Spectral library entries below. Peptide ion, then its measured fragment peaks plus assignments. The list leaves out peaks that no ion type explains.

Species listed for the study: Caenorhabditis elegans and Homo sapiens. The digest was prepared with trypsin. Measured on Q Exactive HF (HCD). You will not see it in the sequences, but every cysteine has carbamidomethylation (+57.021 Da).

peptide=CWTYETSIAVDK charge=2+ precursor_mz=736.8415
102.055 20.6 [imm E]
129.102 47.5 [y1-H2O]
130.086 31.4 [y1-NH3]
133.043 25.4 [a1]
136.076 67.7 [imm Y]
147.113 54.2 [y1]
159.092 13.9 [imm W]
262.140 26.2 [y2]
319.123 100.0 [a2]
347.117 31.4 [b2]
361.207 12.9 [y3]
430.155 13.3 [b3-H2O]
432.248 27.2 [y4]
448.166 16.6 [b3]
545.329 6.3 [y5]
632.356 9.5 [y6]
733.411 12.4 [y7]
862.451 12.9 [y8]
1025.524 17.6 [y9]
1126.570 21.9 [y10]
ID confidence: 0.99

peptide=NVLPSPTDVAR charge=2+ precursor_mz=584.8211
86.097 100.0 [imm L/I]
87.056 6.4 [a1]
88.040 5.7 [imm D]
112.087 3.9 [imm R-NH3]
158.093 5.7 [y1-NH3]
175.119 30.6 [y1]
186.124 80.2 [a2]
214.119 67.0 [b2]
309.192 4.0 [b3-H2O]
310.176 5.4 [b3-NH3]
327.203 17.5 [b3]
329.679 12.2 [y6 2+]
345.224 11.9 [y3]
421.726 9.0 [y8 2+]
658.352 14.5 [y6]
842.441 83.8 [y8]
955.522 12.8 [y9]
ID confidence: 0.99